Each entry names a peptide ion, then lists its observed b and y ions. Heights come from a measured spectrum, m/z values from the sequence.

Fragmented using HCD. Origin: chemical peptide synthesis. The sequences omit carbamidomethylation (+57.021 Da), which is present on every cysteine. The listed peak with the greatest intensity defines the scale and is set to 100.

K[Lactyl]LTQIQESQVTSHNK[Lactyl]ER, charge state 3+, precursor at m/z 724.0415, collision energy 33
<pre>
175.1190 94 y1+
304.1616 16 y2+
314.2074 36 b2+
415.2551 34 b3+
472.2332 9 y7++
504.2776 10 y3+
543.3137 12 b4+
618.3206 30 y4+
629.3127 20 y10++
693.8340 18 y11++
755.3795 36 y5+
757.8633 28 y12++
814.4053 48 y13++
842.4115 46 y6+
878.4346 13 y14++
928.9585 43 y15++
943.4592 100 y7+
1042.5276 36 y8+
1170.5862 24 y9+
1257.6182 46 y10+
1386.6608 41 y11+
1415.7377 17 b12+
1514.7194 28 y12+
1627.8035 12 y13+
</pre>

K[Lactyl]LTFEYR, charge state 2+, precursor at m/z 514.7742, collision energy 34
<pre>
175.1190 21 y1+
314.2074 13 b2+
338.1823 5 y2+
715.3409 100 y5+
828.4250 46 y6+
</pre>

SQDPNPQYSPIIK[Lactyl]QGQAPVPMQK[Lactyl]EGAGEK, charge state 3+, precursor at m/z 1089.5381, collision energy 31
<pre>
147.1128 15 y1+
216.0979 1 b2+
231.1214 1 y5++
331.1248 16 b3+
333.1768 8 y3+
404.2140 7 y4+
428.1776 21 b4+
459.7300 5 y8++
461.2354 18 y5+
542.2205 15 b5+
573.7766 53 y10++
590.2780 13 y6+
639.2733 2 b6+
671.8372 11 y12++
707.3558 2 y13++
767.3318 3 b7+
790.3941 5 y7+
930.3952 43 b8+
962.9736 7 b17++
963.9831 7 y17++
1017.4272 23 b9+
1077.0671 7 y19++
1146.5459 66 y10+
1175.0808 4 b21++
1227.5641 8 b11+
1340.6481 18 b12+
1342.6671 100 y12+
1363.1969 5 y24++
1413.7042 20 y13+
1853.9028 9 b16+
</pre>

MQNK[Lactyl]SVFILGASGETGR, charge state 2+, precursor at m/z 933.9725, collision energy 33
<pre>
175.1190 41 y1+
260.1064 34 b2+
333.1881 22 y3+
374.1493 17 b3+
519.2521 11 y5+
574.2654 18 b4+
606.2842 22 y6+
677.3213 14 y7+
734.3428 92 y8+
847.4268 94 y9+
960.5109 51 y10+
1107.5793 100 y11+
1206.6477 34 y12+
1293.6797 89 y13+
1493.7958 19 y14+
1607.8387 19 y15+
</pre>

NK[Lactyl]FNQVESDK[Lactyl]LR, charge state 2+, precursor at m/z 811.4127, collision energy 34
<pre>
175.1190 70 y1+
288.2030 8 y2+
315.1663 100 b2+
462.2347 25 b3+
488.3191 30 y3+
690.3781 36 y5+
803.4046 19 b6+
819.4207 53 y6+
918.4891 32 y7+
1046.5476 24 y8+
1160.5906 57 y9+
1307.6591 83 y10+
</pre>

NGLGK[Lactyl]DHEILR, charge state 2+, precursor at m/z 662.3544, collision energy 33
<pre>
172.0717 44 b2+
175.1190 48 y1+
285.1557 23 b3+
288.2030 15 y2+
342.1772 3 b4+
391.7114 4 y6++
401.2871 14 y3+
491.7694 6 y7++
520.2802 38 y8++
530.3297 17 y4+
576.8222 21 y9++
605.3329 29 y10++
667.3886 48 y5+
782.4155 42 y6+
794.3792 4 b7+
923.4218 6 b8+
982.5316 17 y7+
1036.5059 4 b9+
1039.5531 100 y8+
1149.5898 4 b10+
1152.6372 7 y9+
</pre>

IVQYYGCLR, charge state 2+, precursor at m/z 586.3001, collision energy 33
<pre>
175.1190 15 y1+
213.1598 22 b2+
288.2030 5 y2+
334.6629 7 y5++
341.2183 16 b3+
448.2337 6 y3+
504.2816 1 b4+
505.2551 49 y4+
667.3450 2 b5+
668.3185 67 y5+
831.3818 92 y6+
959.4404 100 y7+
1058.5088 15 y8+
</pre>

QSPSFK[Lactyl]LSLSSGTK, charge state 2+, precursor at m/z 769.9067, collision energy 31
<pre>
147.1128 34 y1+
216.0979 26 b2+
248.1605 3 y2+
305.1819 6 y3+
313.1506 8 b3+
340.1847 14 y7++
392.2140 10 y4+
400.1827 1 b4+
474.2453 1 b8++
479.2460 28 y5+
496.7848 2 y9++
547.2511 14 b5+
570.3190 4 y10++
574.3033 1 b10++
592.3301 13 y6+
613.8350 4 y11++
662.3614 100 y12++
679.3621 57 y7+
705.8774 2 y13++
747.3672 4 b6+
792.4462 51 y8+
992.5623 27 y9+
1139.6306 14 y10+
1226.6627 18 y11+
1234.6313 1 b11+
1323.7155 37 y12+
</pre>

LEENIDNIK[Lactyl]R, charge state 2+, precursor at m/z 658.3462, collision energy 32
<pre>
175.1190 74 y1+
243.1339 81 b2+
359.1981 2 y5++
372.1765 14 b3+
375.2350 34 y2+
486.2195 16 b4+
488.3191 11 y3+
599.3035 10 b5+
602.3621 40 y4+
714.3304 10 b6+
717.3890 100 y5+
830.4730 53 y6+
941.4575 1 b8+
944.5160 41 y7+
1073.5586 81 y8+
1202.6012 12 y9+
</pre>

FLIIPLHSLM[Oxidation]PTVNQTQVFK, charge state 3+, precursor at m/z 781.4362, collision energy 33
<pre>
147.1128 10 y1+
197.1284 5 y3++
261.1577 100 y4++
261.1598 100 b2+
294.1812 17 y2+
374.2438 30 b3+
393.2496 5 y3+
521.3082 5 y4+
581.3168 4 y10++
622.3559 8 y5+
750.4145 4 y6+
823.4219 8 y14++
864.4574 21 y7+
928.4904 29 y16++
963.5258 9 y8+
985.0324 8 y17++
1034.6398 3 b9+
1041.5745 5 y18++
1064.5735 4 y9+
1161.6262 42 y10+
1308.6616 9 y11+
1421.7457 5 y12+
1508.7777 8 y13+
</pre>

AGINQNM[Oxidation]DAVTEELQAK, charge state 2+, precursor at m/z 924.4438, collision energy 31
<pre>
129.0659 24 b2+
147.1128 59 y1+
218.1499 24 y2+
242.1499 100 b3+
346.2085 54 y3+
356.1928 48 b4+
459.2926 8 y4+
484.2514 10 b5+
494.7691 21 y9++
588.3351 8 y5+
717.3777 66 y6+
746.8510 36 y13++
818.4254 90 y7+
917.4938 53 y8+
988.5309 19 y9+
1103.5579 12 y10+
1250.5933 16 y11+
1364.6362 7 y12+
</pre>

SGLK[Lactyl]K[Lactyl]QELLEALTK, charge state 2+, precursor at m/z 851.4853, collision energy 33
<pre>
145.0608 3 b2+
147.1128 18 y1+
248.1605 40 y2+
258.1448 31 b3+
361.2445 24 y3+
432.2816 42 y4+
458.2609 46 b4+
514.7848 3 b8++
561.3243 36 y5+
622.8585 3 y10++
658.3770 17 b5+
674.4083 33 y6+
722.9165 20 y11++
779.4586 2 y12++
786.4356 5 b6+
787.4924 26 y7+
915.4782 9 b7+
916.5350 45 y8+
1028.5623 20 b8+
1044.5935 81 y9+
1141.6464 3 b9+
1244.7096 100 y10+
1270.6890 3 b10+
1341.7261 2 b11+
1444.8257 20 y11+
</pre>

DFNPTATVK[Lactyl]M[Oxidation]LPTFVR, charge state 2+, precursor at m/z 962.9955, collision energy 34
<pre>
175.1190 37 y1+
263.1026 33 b2+
274.1874 11 y2+
377.1456 26 b3+
421.2558 11 y3+
474.1983 3 b4+
522.3035 7 y4+
540.2995 7 y8++
619.3562 100 y5+
646.2831 5 b6+
732.4403 39 y6+
774.9263 9 y13++
879.4757 38 y7+
1079.5918 72 y8+
1178.6602 35 y9+
1279.7079 50 y10+
1350.7450 27 y11+
1451.7926 11 y12+
1548.8455 22 y13+
</pre>